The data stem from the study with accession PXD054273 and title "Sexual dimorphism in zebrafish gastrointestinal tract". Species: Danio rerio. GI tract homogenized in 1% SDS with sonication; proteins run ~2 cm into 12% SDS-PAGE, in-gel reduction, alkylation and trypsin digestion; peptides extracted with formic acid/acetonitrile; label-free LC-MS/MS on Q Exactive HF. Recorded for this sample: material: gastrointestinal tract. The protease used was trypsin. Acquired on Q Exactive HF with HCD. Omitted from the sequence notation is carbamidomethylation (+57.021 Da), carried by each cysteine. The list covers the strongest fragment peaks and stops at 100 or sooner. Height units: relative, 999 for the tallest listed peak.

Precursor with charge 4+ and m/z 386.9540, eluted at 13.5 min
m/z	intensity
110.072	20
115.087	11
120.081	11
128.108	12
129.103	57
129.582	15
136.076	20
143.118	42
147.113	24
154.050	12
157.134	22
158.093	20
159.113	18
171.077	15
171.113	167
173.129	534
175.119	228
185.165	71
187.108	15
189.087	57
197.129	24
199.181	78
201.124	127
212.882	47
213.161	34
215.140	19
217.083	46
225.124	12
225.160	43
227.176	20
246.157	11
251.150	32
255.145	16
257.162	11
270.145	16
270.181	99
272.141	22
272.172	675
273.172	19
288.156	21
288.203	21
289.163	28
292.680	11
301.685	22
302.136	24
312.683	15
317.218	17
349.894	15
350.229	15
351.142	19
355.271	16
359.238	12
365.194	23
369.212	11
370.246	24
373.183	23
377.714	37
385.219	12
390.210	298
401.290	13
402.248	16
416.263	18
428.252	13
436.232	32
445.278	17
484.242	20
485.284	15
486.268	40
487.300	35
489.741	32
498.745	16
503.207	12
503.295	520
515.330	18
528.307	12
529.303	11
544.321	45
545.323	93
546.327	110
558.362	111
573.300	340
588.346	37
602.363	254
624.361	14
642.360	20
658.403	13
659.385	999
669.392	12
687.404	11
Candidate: LHNALENEHQLAR
Probability correct: 90%
Modifications: none; Calculated monoisotopic mass: 1543.7855 Da; Precursor mass error: +0.9 ppm; Bonds covered: 9 of 12; Protein match: H/ACA ribonucleoprotein complex subunit DKC1 (dkc1, F1Q749); Residues: 154-166; Species: Danio rerio; Order taken from the database: L1-H2, E6-E8
Fragment assignments:
m/z 175.12: y_1 +R
m/z 246.16: y_2 +A
m/z 359.24: y_3 +L
m/z 487.30: y_4 +Q
m/z 624.36: y_5 +H
m/z 312.68: y_5(2+)
m/z 498.75: y_8(2+) +ENE
m/z 251.15: b_2 +LH
m/z 365.19: b_3 +N
m/z 436.23: b_4 +A
m/z 158.09: y_1-NH3
m/z 489.74: y_8-H2O(2+)
m/z 110.07: H immonium